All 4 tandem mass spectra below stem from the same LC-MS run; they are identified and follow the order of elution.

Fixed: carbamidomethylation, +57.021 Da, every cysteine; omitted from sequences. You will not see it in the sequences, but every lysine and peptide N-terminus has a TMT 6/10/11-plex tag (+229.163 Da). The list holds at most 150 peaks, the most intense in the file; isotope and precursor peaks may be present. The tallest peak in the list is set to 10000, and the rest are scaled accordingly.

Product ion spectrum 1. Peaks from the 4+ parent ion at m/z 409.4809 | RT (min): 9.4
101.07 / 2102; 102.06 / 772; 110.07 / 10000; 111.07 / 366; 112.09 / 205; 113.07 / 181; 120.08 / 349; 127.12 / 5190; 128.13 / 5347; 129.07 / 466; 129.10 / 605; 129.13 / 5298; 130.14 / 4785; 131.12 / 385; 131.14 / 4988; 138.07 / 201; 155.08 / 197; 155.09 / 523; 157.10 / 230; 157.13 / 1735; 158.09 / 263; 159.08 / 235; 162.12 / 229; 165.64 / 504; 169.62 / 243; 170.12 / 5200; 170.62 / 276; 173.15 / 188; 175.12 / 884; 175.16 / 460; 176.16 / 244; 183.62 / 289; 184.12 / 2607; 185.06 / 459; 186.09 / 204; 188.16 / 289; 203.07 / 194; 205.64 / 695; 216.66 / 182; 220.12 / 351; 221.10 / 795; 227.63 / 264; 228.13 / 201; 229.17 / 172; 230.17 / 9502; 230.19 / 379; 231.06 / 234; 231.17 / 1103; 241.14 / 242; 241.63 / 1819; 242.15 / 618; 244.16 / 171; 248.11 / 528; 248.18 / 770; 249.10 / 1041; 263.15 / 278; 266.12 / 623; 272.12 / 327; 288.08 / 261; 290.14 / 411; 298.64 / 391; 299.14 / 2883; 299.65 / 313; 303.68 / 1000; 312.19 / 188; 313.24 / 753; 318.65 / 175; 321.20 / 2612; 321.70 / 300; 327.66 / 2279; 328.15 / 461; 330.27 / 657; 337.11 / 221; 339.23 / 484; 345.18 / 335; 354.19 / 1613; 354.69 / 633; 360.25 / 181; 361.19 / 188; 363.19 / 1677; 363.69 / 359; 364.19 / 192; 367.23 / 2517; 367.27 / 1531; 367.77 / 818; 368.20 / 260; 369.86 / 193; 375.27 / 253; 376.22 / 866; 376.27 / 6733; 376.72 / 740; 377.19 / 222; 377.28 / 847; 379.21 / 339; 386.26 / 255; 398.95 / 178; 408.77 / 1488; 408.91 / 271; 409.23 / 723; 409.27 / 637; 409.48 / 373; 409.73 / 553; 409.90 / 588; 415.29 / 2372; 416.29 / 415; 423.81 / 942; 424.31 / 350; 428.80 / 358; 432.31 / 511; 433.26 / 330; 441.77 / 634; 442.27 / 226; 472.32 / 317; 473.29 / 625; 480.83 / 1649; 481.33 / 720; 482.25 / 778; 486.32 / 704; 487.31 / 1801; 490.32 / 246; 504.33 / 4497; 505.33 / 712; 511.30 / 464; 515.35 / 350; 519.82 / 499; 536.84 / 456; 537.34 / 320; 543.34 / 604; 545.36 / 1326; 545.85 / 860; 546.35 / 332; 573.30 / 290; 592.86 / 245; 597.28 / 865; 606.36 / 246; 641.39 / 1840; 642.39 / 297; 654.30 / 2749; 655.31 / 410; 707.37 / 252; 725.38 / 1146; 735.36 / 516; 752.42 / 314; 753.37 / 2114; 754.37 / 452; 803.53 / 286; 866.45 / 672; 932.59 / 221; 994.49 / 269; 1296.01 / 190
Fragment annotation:
m/z 101.07: imm(Q)
m/z 110.07: imm(H)
m/z 111.07: imm(H) iso1
m/z 127.12: reporter ion
m/z 128.13: reporter ion
m/z 129.10: GV-CO internal
m/z 129.13: reporter ion
m/z 130.14: reporter ion
m/z 131.14: reporter ion
m/z 157.10: GV internal
m/z 184.12: b1^2
m/z 203.07: DD-CO internal
m/z 230.17: tag ion
m/z 231.06: DD internal
m/z 231.17: tag ion iso1
m/z 241.63: b2^2
m/z 242.15: LQ internal
m/z 244.16: y2-NH3^2
m/z 266.12: QH internal
m/z 272.12: DGV internal
m/z 288.08: DDG internal
m/z 290.14: b3-H2O^2
m/z 299.14: b3^2
m/z 299.65: b3^2 iso1
m/z 318.65: b4-H2O^2
m/z 321.20: y3^2
m/z 321.70: y3^2 iso1
m/z 327.66: b4^2
m/z 328.15: b4^2 iso1
m/z 339.23: a1
m/z 367.23: b1
m/z 376.27: y1
m/z 376.72: y4-NH3^2
m/z 377.19: b5^2
m/z 377.28: y1 iso1
m/z 379.21: LQH internal
m/z 409.48: parent^4
m/z 409.73: parent^4 iso1
m/z 433.26: y5-NH3^2
m/z 441.77: y5^2
m/z 442.27: y5^2 iso1
m/z 482.25: b2
m/z 486.32: y2-H2O
m/z 487.31: y2-NH3
m/z 504.33: y2
m/z 505.33: y2 iso1
m/z 511.30: y7-NH3^2
m/z 519.82: y7^2
m/z 597.28: b3
m/z 641.39: y3
m/z 642.39: y3 iso1
m/z 654.30: b4
m/z 655.31: b4 iso1
m/z 725.38: a5
m/z 735.36: b5-H2O
m/z 752.42: y4-NH3
m/z 753.37: b5
m/z 754.37: b5 iso1
m/z 866.45: b6
Likeliest peptide: HDDGVLQHQK, 99%
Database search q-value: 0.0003

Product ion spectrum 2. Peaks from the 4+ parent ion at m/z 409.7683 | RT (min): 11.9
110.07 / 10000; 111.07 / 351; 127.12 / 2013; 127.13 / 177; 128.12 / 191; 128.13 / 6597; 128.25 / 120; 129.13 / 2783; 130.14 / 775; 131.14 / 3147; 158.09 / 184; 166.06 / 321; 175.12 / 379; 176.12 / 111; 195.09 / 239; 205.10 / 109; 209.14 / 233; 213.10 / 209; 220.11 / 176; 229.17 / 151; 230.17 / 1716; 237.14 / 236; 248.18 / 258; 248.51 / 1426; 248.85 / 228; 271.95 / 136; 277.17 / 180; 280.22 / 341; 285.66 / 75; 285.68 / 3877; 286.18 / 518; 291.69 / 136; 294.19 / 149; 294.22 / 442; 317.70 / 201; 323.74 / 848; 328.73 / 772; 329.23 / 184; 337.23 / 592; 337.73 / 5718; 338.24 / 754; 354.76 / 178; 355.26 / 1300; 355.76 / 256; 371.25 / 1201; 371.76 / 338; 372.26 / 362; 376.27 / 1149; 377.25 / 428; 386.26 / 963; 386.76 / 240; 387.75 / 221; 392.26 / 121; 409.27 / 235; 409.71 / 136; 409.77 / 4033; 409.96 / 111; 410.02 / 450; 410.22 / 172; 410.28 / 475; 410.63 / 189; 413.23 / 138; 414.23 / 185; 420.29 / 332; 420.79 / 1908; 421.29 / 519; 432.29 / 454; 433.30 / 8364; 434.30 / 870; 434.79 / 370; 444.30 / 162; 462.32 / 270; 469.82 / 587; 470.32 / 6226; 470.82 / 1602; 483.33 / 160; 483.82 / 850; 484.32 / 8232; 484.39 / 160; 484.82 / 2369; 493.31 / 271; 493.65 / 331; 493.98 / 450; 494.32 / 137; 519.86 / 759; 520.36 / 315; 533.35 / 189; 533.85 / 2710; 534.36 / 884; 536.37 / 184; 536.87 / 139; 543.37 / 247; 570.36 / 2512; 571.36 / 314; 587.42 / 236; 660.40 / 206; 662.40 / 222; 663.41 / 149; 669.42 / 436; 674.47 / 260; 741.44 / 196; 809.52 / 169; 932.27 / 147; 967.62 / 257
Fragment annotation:
m/z 110.07: imm(H)
m/z 111.07: imm(H) iso1
m/z 127.12: reporter ion
m/z 127.13: reporter ion
m/z 128.12: reporter ion
m/z 128.13: reporter ion
m/z 129.13: reporter ion
m/z 130.14: reporter ion
m/z 131.14: reporter ion
m/z 195.09: HG internal
m/z 209.14: VH-CO internal
m/z 230.17: tag ion
m/z 237.14: VH internal
m/z 277.17: y3-NH3^2
m/z 285.68: y3^2
m/z 286.18: y3^2 iso1
m/z 294.22: b1^2
m/z 328.73: b2-H2O^2
m/z 329.23: b2-H2O^2 iso1
m/z 337.73: b2^2
m/z 338.24: b2^2 iso1
m/z 376.27: y1
m/z 377.25: b3-H2O^2
m/z 386.26: b3^2
m/z 386.76: b3^2 iso1
m/z 409.77: parent^4
m/z 410.02: parent^4 iso1
m/z 433.30: y2
m/z 434.30: y2 iso1
m/z 434.79: b4^2
m/z 484.32: b5^2
m/z 484.82: b5^2 iso1
m/z 533.85: b6^2
m/z 534.36: b6^2 iso1
m/z 570.36: y3
m/z 571.36: y3 iso1
m/z 587.42: b1
m/z 669.42: y4
m/z 967.62: b5
Likeliest peptide: KSPPVVHGK, 99%
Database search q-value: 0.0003

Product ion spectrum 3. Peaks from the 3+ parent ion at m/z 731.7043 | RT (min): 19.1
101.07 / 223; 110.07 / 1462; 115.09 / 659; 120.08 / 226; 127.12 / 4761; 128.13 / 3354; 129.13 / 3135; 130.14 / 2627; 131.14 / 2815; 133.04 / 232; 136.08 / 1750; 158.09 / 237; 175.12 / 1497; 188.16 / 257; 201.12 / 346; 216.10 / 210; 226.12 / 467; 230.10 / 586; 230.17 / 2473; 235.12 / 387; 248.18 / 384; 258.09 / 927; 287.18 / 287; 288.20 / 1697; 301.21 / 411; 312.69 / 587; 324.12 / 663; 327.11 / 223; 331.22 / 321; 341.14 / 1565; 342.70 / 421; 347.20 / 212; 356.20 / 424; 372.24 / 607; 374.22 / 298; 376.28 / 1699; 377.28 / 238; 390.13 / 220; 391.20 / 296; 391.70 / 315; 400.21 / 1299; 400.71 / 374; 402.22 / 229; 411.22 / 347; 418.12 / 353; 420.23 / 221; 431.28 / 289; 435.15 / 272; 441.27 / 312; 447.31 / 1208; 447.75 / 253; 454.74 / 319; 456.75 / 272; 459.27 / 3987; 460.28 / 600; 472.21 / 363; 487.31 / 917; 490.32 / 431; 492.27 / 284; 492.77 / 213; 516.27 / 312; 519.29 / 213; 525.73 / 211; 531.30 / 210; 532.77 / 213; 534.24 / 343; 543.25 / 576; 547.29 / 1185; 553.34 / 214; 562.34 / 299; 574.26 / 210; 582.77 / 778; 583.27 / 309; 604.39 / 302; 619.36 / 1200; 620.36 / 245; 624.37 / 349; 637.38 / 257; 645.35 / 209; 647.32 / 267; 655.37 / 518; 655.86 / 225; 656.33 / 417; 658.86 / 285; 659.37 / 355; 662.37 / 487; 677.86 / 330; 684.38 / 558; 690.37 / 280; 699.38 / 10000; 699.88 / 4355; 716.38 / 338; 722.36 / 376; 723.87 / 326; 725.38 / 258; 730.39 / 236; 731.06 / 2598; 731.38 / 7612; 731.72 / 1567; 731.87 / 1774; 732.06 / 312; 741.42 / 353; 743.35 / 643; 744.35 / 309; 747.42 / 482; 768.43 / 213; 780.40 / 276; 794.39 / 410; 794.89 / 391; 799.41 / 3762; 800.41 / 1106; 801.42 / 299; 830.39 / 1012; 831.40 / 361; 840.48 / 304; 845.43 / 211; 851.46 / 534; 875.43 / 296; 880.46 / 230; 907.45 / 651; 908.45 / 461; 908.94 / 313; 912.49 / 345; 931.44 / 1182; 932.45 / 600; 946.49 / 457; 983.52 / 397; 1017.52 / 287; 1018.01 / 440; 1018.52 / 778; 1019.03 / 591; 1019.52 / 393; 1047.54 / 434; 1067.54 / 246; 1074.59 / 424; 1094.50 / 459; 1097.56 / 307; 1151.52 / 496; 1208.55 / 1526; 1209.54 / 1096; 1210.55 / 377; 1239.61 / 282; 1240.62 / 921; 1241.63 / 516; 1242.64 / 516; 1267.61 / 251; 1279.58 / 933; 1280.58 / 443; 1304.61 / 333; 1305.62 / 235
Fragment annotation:
m/z 101.07: imm(Q)
m/z 110.07: imm(H)
m/z 120.08: imm(F)
m/z 127.12: reporter ion
m/z 128.13: reporter ion
m/z 129.13: reporter ion
m/z 130.14: reporter ion
m/z 131.14: reporter ion
m/z 158.09: y1-NH3
m/z 175.12: y1
m/z 230.17: tag ion
m/z 288.20: y2
m/z 312.69: b4^2
m/z 347.20: b5-H2O^2
m/z 356.20: b5^2
m/z 374.22: b2
m/z 411.22: b6-H2O^2
m/z 420.23: b6^2
m/z 454.74: b7-H2O^2
m/z 487.31: b3
m/z 624.37: b4
m/z 645.35: y5
m/z 716.38: y6
m/z 830.39: b14-H2O^2
m/z 845.43: y7
m/z 1267.61: y11
Likeliest peptide: GSIHSQSSSFTEAEIDIR, 99%
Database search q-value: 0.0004

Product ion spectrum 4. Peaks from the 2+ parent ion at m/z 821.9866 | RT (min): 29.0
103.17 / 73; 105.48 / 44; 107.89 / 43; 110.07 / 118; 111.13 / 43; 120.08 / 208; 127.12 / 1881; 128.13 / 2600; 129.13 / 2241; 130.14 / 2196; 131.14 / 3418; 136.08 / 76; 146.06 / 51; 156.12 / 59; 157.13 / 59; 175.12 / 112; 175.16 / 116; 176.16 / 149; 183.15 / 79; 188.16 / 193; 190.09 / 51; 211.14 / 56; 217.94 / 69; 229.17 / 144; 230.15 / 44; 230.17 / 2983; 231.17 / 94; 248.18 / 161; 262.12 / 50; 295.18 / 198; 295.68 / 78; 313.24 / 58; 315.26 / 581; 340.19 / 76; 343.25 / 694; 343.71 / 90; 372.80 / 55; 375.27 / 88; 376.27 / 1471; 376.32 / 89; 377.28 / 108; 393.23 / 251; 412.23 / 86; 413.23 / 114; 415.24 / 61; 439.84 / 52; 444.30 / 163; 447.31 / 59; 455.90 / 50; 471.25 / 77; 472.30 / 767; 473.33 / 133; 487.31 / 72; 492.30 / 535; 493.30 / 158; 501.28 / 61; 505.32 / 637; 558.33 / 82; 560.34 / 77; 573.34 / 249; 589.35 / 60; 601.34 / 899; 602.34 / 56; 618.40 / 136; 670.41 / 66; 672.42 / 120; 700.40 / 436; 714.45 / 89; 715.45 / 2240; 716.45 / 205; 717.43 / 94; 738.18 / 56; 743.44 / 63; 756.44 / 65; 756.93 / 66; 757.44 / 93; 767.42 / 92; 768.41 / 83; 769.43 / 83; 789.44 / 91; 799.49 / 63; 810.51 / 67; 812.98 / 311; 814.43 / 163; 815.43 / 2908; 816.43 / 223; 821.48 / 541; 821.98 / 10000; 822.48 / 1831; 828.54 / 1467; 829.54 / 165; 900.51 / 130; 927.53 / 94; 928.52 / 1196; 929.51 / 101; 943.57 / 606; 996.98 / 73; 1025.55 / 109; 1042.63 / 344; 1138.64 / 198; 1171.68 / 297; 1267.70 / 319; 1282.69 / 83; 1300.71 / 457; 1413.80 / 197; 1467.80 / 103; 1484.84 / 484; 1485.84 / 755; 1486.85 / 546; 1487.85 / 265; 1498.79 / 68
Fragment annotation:
m/z 127.12: reporter ion
m/z 128.13: reporter ion
m/z 129.13: reporter ion
m/z 130.14: reporter ion
m/z 131.14: reporter ion
m/z 183.15: LP-CO internal
m/z 211.14: LP internal
m/z 230.17: tag ion
m/z 231.17: tag ion iso1
m/z 315.26: a1
m/z 340.19: PLE internal
m/z 343.25: b1
m/z 376.27: y1
m/z 377.28: y1 iso1
m/z 444.30: a2
m/z 472.30: b2
m/z 487.31: y2-H2O
m/z 505.32: y2
m/z 573.34: a3
m/z 601.34: b3
m/z 602.34: b3 iso1
m/z 618.40: y3
m/z 700.40: b4
m/z 715.45: y4
m/z 716.45: y4 iso1
m/z 812.98: parent-H2O^2
m/z 815.43: b5
m/z 816.43: b5 iso1
m/z 821.98: parent^2
m/z 822.48: parent^2 iso1
m/z 828.54: y5
m/z 829.54: y5 iso1
m/z 900.51: a6
m/z 928.52: b6
m/z 943.57: y6
m/z 1042.63: y7
m/z 1138.64: b8
m/z 1171.68: y8
m/z 1267.70: b9
m/z 1300.71: y9
Likeliest peptide: IEEVDLPLEK, 99%
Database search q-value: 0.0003

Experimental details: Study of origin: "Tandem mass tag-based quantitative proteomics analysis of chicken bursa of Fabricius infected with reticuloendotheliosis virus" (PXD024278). Sample species: Gallus gallus. Recorded for this sample: strain: specific-pathogen-free chicken; material: bursa of Fabricius; fraction: 5. Protease: trypsin. The instrument in this experiment was Q Exactive Plus; ions were fragmented by HCD.